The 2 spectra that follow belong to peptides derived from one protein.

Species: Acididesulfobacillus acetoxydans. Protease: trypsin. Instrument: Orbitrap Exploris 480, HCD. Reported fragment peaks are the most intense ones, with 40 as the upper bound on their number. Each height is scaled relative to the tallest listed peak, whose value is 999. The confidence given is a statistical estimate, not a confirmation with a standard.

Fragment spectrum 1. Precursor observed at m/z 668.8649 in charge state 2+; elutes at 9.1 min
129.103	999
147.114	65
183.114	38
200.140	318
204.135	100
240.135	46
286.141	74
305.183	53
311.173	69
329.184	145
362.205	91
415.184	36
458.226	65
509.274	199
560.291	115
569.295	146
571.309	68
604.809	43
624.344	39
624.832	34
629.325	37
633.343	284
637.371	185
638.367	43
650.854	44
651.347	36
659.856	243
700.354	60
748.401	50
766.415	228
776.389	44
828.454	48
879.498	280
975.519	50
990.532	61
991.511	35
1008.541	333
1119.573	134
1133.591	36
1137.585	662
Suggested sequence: AKEELEKFGTGK - confident
Annotation:
mz,ion
129.10,y1-H2O
147.11,y1
183.11,b2-NH3
200.14,b2
204.14,y2
305.18,y3
311.17,b3-H2O
329.18,b3
362.21,y4
458.23,b4
509.27,y5
560.29,y10-H2O²⁺
569.30,y10²⁺
571.31,b5
624.34,y11-H2O²⁺
624.83,y11-NH3²⁺
633.34,y11²⁺
637.37,y6
659.86,p-H2O²⁺
700.35,b6
748.40,y7-H2O
766.42,y7
828.45,b7
879.50,y8
975.52,b8
990.53,y9-H2O
991.51,y9-NH3
1008.54,y9
1119.57,y10-H2O
1133.59,b10
1137.59,y10

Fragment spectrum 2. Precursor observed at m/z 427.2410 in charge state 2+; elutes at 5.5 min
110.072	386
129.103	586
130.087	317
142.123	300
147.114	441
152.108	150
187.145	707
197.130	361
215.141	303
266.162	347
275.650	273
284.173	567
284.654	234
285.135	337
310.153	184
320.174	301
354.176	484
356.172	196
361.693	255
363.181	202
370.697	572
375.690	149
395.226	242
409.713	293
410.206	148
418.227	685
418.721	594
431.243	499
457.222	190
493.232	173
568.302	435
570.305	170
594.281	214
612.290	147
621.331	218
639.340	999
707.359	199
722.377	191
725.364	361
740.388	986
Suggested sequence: LTAHFHK - confident
Annotation:
mz,ion
110.07,Imm-H
129.10,y1-H2O
130.09,y1-NH3
147.11,y1
187.15,a2
197.13,b2-H2O
215.14,b2
266.16,y2-H2O
284.17,y2
284.65,y4²⁺
285.14,int. HF
310.15,int. TAH
320.17,y5²⁺
356.17,int. AHF
361.69,y6-H2O²⁺
370.70,y6²⁺
431.24,y3
457.22,int. TAHF
493.23,int. AHFH
568.30,y4
570.31,b5
639.34,y5
707.36,b6
722.38,y6-H2O
740.39,y6

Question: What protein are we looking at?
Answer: Probable nitronate monooxygenase (DEACI_0862, A0A8S0W9N1).

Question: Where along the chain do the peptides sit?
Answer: AKEELEKFGTGK (258-269), LTAHFHK (317-323).

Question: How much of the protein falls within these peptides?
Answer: Covered: 19 of 323 residues = 6%.